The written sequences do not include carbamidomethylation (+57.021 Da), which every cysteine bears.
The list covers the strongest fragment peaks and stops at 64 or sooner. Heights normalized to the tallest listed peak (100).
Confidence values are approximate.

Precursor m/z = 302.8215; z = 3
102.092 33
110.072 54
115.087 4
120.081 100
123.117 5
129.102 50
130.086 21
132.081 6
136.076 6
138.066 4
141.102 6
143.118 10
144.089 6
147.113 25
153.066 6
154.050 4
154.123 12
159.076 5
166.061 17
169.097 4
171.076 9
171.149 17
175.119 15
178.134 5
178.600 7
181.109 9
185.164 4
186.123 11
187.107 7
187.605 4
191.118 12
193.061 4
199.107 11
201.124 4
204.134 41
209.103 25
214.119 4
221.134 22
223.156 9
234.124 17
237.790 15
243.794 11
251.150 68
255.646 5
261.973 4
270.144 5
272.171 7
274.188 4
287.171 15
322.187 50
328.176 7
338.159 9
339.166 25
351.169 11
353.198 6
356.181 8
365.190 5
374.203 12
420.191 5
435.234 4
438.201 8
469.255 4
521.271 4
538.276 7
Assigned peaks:
147.11: y1 +K
204.13: y2 +G
351.17: y3 +M[+15.9949]
438.20: y4 +S
251.15: b2 +LH
322.19: b3 +A
469.26: b4 +F
129.10: y1-H2O
130.09: y1-NH3
186.12: y2-H2O
187.11: y2-NH3
287.17: y3-CH4SO
374.20: y4-CH4SO
420.19: y4-H2O
521.27: y5-CH4SO
538.28: b5-H2O
223.16: a2
181.11: HA-CO internal
209.10: HA internal
110.07: imm(H)
120.08: imm(F)
Peptide candidates:
1. LHAFSM[+15.9949]GK [0.99]
Modifications: oxidation on M6 | Elemental formula: C40H63N11O11S | Mass error: -0.3 ppm | Matched intensity: 59% | Bonds covered: 6 of 7 | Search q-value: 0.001 | Observed mass: 905.443 Da | Residues whose order the peaks leave open: L1-H2

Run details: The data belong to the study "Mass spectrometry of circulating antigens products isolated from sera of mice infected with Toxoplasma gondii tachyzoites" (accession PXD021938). Conditions of this sample: organism: Mus musculus infected with Toxoplasma gondii; material: serum; treatment: infection with T. gondii RH tachyzoites; time: 60 h post-infection; extract: immunoprecipitation with anti-ESA mouse serum, SDS-PAGE. Peptides were produced with trypsin as the protease. The instrument used was Q Exactive HF.